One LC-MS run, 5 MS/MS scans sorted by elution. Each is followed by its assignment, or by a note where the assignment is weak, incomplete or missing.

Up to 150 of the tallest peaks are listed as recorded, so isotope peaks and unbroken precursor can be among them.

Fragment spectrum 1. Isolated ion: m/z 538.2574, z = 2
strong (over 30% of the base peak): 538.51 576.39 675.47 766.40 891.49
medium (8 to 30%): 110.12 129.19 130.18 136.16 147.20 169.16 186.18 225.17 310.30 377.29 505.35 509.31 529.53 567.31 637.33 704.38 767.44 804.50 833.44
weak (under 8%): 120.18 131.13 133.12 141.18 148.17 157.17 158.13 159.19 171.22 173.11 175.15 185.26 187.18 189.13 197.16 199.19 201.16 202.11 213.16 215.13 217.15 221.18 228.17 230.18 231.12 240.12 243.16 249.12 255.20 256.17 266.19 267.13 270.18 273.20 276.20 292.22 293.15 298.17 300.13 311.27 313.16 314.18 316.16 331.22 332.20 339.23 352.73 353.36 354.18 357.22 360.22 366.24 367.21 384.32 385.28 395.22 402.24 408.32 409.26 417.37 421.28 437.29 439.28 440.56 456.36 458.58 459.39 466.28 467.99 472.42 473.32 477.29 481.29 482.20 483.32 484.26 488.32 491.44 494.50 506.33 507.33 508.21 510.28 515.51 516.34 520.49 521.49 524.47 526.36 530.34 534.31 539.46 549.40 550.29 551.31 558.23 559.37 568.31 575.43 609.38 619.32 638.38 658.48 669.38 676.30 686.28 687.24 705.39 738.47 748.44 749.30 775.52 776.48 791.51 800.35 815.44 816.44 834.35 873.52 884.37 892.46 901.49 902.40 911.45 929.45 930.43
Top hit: (+27.99)-LTEHQEYK, 85%
Annotation: y1 (147.20); y2 (310.30); y3 (439.28); y4 (567.31); y5 (704.38); y5^2+ (352.73); y6 (833.44); y7^2+ (467.99); b2 (243.16); b4 (509.31); b5 (637.33); b6 (766.40); b7 (929.45); y1-H2O (129.19); y2-H2O (292.22); y3-H2O (421.28); y4-NH3 (550.29); y6-H2O (815.44); b2-H2O (225.17); b3-H2O (354.18); b5-H2O (619.32); b7-H2O (911.45); a2 (215.13); a4 (481.29); a7 (901.49); p-H2O^2+ (529.53); imm(H) (110.12); imm(Y) (136.16); b4 isotope (510.28); y4-NH3 isotope (551.31); y4 isotope (568.31); b5 isotope (638.38); y5 isotope (705.39); b6 isotope (767.44); y6 isotope (834.35); b7 isotope (930.43)

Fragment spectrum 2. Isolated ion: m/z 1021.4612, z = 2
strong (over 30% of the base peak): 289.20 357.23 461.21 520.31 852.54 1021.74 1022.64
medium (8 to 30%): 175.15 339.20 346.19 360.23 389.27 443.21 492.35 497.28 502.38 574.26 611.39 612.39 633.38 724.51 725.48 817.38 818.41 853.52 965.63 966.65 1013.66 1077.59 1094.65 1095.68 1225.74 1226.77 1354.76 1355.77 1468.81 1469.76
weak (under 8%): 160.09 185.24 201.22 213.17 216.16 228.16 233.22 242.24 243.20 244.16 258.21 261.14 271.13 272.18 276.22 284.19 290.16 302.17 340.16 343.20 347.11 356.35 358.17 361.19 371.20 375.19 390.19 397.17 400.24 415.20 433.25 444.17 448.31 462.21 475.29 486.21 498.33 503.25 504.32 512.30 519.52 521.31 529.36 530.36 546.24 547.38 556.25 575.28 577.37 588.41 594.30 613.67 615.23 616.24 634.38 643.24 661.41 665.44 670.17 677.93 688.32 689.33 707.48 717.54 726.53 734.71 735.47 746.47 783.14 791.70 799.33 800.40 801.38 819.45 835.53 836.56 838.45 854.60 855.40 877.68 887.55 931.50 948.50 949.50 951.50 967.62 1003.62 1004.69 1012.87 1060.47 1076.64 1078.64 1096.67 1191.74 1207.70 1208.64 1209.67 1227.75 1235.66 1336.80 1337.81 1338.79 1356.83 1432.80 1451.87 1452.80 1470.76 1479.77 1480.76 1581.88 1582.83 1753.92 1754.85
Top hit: not identified

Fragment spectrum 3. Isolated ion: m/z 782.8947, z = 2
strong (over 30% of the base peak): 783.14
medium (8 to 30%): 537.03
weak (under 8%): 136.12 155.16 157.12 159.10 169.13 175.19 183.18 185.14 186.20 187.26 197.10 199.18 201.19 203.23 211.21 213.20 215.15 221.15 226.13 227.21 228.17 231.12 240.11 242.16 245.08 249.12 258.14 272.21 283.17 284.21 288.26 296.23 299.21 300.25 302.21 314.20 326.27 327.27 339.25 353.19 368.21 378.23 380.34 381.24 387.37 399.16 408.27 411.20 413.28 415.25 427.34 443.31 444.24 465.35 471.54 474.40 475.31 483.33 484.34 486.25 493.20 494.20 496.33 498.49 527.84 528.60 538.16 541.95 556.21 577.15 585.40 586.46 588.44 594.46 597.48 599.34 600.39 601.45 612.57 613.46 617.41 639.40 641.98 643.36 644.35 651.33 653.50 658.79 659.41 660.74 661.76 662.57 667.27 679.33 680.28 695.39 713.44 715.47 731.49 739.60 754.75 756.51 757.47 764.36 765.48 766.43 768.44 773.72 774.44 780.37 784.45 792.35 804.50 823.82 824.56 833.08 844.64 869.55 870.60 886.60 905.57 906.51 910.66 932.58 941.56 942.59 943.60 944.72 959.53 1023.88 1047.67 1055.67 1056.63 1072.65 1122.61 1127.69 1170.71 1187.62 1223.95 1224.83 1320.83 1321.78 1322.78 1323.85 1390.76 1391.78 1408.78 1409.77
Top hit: (+27.99)-GYEDWLLSEIRR, 80%
Annotation: y1 (175.19); y7 (886.60); y8 (1072.65); y8^2+ (537.03); y9^2+ (594.46); b2 (249.12); b3 (378.23); b4 (493.20); b5 (679.33); b6 (792.35); b7 (905.57); b11 (1390.76); y3-NH3 (427.34); y5-NH3 (643.36); y6-NH3 (756.51); y7-NH3 (869.55); y8-NH3 (1055.67); y9-NH3 (1170.71); b2-H2O (231.12); b4-H2O (475.31); a2 (221.15); a5 (651.33); imm(Y) (136.12); imm(W) (159.10); b4 isotope (494.20); y5-NH3 isotope (644.35); b5 isotope (680.28); y6-NH3 isotope (757.47); y7-NH3 isotope (870.60); y8-NH3 isotope (1056.63); b11 isotope (1391.78)

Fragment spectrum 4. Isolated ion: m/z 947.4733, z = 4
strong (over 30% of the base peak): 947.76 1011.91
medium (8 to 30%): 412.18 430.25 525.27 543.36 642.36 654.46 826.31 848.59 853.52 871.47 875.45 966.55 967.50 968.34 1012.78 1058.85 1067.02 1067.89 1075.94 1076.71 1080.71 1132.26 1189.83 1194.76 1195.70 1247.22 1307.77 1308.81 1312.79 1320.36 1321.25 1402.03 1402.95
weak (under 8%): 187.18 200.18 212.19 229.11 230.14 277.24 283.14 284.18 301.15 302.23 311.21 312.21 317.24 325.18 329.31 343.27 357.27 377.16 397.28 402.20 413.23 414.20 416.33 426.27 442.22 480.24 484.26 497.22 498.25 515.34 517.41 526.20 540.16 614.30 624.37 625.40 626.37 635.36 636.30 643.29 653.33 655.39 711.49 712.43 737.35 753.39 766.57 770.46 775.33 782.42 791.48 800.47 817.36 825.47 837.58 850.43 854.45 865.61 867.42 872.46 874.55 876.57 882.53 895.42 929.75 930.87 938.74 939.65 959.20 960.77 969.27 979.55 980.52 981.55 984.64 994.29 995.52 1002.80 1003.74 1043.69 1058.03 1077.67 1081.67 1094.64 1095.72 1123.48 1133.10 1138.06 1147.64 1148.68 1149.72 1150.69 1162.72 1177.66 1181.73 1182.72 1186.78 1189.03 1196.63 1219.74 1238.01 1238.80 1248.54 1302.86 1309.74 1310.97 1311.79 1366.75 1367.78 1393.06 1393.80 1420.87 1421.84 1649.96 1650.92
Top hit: EGDQIVGATIYFDNLQ(+0.98)SGEVTQLLNTMGHHTVGLK, 25%; alternatively EGDQIVGATIYFDN(+0.98)LQSGEVTQLLNTMGHHTVGLK, 25%; alternatively EGDQIVGATIYFDNLQSGEVTQ(+0.98)LLNTMGHHTVGLK, 15%; alternatively EGDQIVGATIYFDNLQSGEVTQLLN(+0.98)TMGHHTVGLK, 10%
Annotation under the best match: y3 (317.24); y4 (416.33); y5 (517.41); y6 (654.46); y7 (791.48); y8 (848.59); y9 (979.55); y10 (1080.71); y11 (1194.76); y12 (1307.77); y13 (1420.87); y15 (1649.96); y17^2+ (939.65); y18^2+ (968.34); y19^2+ (1011.91); y20^2+ (1075.94); y22^2+ (1189.83); y23^2+ (1247.22); b2 (187.18); b4 (430.25); b5 (543.36); b6 (642.36); b8 (770.46); b9 (871.47); b10 (984.64); b11 (1147.64); y11-NH3 (1177.66); b4-H2O (412.18); b5-H2O (525.27); b6-H2O (624.37); b8-NH3 (753.39); b9-H2O (853.52); b10-H2O (966.55); a5 (515.34); b6 isotope (643.29); y6 isotope (655.39); b9 isotope (872.46); y10 isotope (1081.67); y11 isotope (1195.70); y12 isotope (1308.81); y13 isotope (1421.84); y15 isotope (1650.92)

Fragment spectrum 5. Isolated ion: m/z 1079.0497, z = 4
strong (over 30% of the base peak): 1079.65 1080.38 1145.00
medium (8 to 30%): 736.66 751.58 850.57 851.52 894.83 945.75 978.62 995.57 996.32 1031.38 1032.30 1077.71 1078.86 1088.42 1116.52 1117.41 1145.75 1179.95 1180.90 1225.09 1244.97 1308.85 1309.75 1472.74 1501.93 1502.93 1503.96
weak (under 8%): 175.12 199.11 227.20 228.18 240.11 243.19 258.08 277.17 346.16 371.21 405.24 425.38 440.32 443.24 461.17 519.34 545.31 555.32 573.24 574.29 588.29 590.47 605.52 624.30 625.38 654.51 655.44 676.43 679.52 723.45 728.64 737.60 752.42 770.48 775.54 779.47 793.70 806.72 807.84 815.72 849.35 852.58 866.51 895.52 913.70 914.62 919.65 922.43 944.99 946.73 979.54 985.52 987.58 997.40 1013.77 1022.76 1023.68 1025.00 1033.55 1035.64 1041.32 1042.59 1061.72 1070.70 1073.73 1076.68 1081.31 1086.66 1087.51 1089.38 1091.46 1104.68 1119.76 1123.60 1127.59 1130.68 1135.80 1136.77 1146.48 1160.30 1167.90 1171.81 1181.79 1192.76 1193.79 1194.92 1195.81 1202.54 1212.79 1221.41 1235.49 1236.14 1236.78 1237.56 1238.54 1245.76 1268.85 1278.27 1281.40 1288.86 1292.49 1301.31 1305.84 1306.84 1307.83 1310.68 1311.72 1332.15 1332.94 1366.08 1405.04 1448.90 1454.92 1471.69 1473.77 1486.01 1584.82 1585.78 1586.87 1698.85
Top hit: LLYEC(+305.07)NPVAYIIEQAGGLATTGTQPVLDVKPEAIHQR, 80%
Annotation: y1 (175.12); y3 (440.32); y5 (624.30); y7 (850.57); y8 (978.62); y10 (1192.76); y11 (1305.84); y12 (1405.04); y13 (1501.93); y16^2+ (894.83); y18^2+ (995.57); y19^2+ (1031.38); y21^2+ (1116.52); y22^2+ (1145.00); b2 (227.20); b4 (519.34); b8 (1237.56); b10 (1471.69); b11 (1584.82); b22^2+ (1292.49); b10^2+ or y6-NH3 (736.66); y25^2+ or y34^3+ (1308.85); y7 isotope (851.52); y8 isotope (979.54); y11 isotope (1306.84); b11 isotope (1585.78)

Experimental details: Sample source (organism): Homo sapiens. Sample conditions: material: skeletal muscle biopsy; clinical group: healthy (no neuromuscular disorder); extract: whole tissue protein lysate, tryptic digest. Digestion: trypsin. Recorded with HCD fragmentation (instrument: Orbitrap Fusion Lumos). Expect fragment mass errors of up to 0.5 m/z.